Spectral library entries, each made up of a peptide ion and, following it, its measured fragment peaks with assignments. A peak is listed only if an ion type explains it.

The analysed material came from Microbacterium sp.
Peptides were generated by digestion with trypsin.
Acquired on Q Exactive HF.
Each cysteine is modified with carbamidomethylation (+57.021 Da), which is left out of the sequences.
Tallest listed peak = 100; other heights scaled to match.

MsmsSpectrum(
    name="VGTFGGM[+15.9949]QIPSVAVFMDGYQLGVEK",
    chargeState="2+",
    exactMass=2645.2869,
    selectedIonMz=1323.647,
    MZ=np.array([240.134, 258.145, 262.086, 276.153, 333.121, 432.246, 545.331, 602.294, 648.280, 673.388, 730.356, 776.338, 794.349, 843.440, 879.442, 889.429, 890.419, 893.471, 907.441, 1008.502, 1139.535, 1286.613, 1385.679, 1456.708, 1457.719, 1722.854, 1739.875]),
    i=np.array([6, 7, 6, 11, 11, 22, 15, 12, 7, 12, 7, 24, 21, 18, 13, 42, 21, 52, 35, 17, 19, 26, 7, 24, 27, 13, 100]),
    ion=["b3-H2O", "b3", "internal-GGM[+15.9949]", "y2", "internal-GM[+15.9949]Q", "y4", "y5", "b7-CH4SO", "b7-H2O", "y6", "b8-CH4SO", "b8-H2O", "b8", "b9-CH4SO", "a9", "b9-H2O", "b9-NH3", "y8", "b9", "y9", "y10", "y11", "y12", "y13", "y13 iso1", "y16-NH3", "y16"]
)
Confidence in the match: 99%